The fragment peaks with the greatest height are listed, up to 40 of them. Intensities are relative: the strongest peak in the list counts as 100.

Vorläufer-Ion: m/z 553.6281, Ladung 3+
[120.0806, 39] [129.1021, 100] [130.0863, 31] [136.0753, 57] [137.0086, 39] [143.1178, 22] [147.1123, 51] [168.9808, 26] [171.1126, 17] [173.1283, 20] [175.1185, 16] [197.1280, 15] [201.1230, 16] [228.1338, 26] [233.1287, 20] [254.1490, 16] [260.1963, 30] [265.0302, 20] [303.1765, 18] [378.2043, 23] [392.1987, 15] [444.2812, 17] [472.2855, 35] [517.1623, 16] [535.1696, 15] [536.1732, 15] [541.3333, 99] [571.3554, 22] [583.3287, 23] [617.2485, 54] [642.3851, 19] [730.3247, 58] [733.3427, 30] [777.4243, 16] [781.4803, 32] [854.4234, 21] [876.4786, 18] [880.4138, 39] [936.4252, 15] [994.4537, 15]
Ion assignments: y1 +K at 147.11, y2 +L at 260.20, y4 +PS at 444.28, y5 +P at 541.33, y6 +T at 642.39, y8 +AY at 876.48, b5 at 583.33, b7++ +PC at 392.20, b8 +A at 854.42, y1-H2O at 129.10, y1-NH3 at 130.09, immonium Y at 136.08
Best candidate: SKRPNPCAYTPPSLK 0.99
Chemical formula: C73H119N21O21S
Monoisotopic mass: 1657.8610 Da
Mass error: +0.9 ppm
Backbone bonds with an ion: 8 of 14
Order not fixed by the main ion series: S1-N5, P6-C7, P12-S13

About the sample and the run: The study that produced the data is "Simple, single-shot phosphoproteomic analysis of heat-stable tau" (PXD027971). The study's record names Macaca mulatta and Rattus norvegicus. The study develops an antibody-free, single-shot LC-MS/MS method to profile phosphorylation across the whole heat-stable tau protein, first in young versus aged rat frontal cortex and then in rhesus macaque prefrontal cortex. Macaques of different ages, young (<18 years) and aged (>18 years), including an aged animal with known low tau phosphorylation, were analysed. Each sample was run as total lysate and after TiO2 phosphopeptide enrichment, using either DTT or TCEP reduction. Conditions of this sample: material: dorsolateral prefrontal cortex; time: 15.5 years of age; age group: young; extract: heat-stable fraction, total lysate (unenriched). For digestion, trypsin was used. Measurements were performed with Q Exactive as the instrument.